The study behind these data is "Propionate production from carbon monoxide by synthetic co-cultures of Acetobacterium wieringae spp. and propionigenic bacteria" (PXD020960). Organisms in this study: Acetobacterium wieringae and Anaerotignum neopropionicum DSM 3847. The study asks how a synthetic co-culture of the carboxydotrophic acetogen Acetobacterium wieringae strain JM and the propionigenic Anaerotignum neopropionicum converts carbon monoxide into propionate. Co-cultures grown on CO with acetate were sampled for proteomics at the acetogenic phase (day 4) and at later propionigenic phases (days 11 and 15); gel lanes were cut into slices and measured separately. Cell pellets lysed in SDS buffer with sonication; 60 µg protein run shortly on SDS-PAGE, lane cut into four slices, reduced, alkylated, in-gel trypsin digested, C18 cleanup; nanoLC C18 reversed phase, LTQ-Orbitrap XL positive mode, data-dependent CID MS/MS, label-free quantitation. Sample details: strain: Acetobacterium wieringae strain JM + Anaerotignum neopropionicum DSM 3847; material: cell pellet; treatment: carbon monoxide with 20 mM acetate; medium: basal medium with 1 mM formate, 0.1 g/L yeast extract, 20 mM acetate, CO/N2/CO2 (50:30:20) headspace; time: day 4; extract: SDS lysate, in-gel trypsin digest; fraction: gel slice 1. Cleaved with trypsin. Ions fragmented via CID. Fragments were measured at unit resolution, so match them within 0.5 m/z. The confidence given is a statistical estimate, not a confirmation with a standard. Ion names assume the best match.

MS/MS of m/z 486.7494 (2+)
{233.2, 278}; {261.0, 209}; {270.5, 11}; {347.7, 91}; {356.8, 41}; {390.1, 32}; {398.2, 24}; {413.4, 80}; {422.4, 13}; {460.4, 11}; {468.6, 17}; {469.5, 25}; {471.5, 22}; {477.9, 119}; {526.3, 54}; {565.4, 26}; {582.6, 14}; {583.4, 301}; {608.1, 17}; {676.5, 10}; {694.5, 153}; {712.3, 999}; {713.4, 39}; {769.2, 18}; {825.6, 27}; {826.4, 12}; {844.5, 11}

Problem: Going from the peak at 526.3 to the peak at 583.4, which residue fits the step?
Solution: The gap is 57.1, which matches glycine (G), residue mass 57.0.

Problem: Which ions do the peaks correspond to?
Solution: y4 = 398.2, y5 +A = 469.5, y6 +G = 526.3, y7 +G = 583.4, y8 +E = 712.3, y9 +I = 825.6, y9++ = 413.4, b3 +FIE = 390.1, y7-H2O = 565.4, a2 = 233.2, y3 or b2 = 261.0, y8-H2O++ or b7-H2O++ = 347.7, b7-H2O or y8-H2O = 694.5, precursor-H2O++ = 477.9, y8 M+1 = 713.4

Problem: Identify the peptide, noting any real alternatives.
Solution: FIEGGAHGGK
Chance of being right: 0.99

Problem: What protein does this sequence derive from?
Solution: Putative K(+)-stimulated pyrophosphate-energized sodium pump (hppA1, A0A1F2PK12, Acetobacterium wieringae), residues 604 to 613 (not unique: other genes encoding it, 1).

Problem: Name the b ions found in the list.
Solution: b3.

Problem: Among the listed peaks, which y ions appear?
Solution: y4, y5, y6, y7, y8 and y9.

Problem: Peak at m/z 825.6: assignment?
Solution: Ion: y9. m/z: 825.6. Corresponds to the last 9 residues (IEGGAHGGK), charge 1+.